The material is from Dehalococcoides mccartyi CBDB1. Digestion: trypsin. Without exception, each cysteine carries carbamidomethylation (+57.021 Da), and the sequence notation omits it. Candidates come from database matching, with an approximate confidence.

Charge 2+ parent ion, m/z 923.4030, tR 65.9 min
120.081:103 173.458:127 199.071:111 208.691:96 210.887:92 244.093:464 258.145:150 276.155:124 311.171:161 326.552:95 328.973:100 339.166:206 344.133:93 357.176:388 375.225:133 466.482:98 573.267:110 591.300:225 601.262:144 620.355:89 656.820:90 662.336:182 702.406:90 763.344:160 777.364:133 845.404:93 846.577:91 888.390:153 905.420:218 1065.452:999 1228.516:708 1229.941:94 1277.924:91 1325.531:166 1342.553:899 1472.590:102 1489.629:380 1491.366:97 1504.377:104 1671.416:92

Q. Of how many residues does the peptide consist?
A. 15 residues in total.

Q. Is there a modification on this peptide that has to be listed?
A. No.

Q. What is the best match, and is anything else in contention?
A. ENLFNYCQDASEVEK
Confidence: very high

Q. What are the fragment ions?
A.
1065.452: y9
1228.516: y10
244.093: b2
357.176: b3
1489.629: y12
591.300: y5
905.420: y8
339.166: b3-H2O
662.336: y6
763.344: b6-H2O
888.390: y8-NH3
258.145: y2-H2O
601.262: b5-NH3
375.225: y3
777.364: y7
276.155: y2
120.081: Imm-F
1472.590: y12-NH3

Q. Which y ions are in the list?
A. y2, y3, y5, y6, y7, y8, y9, y10 and y12.

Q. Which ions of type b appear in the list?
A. b2 and b3.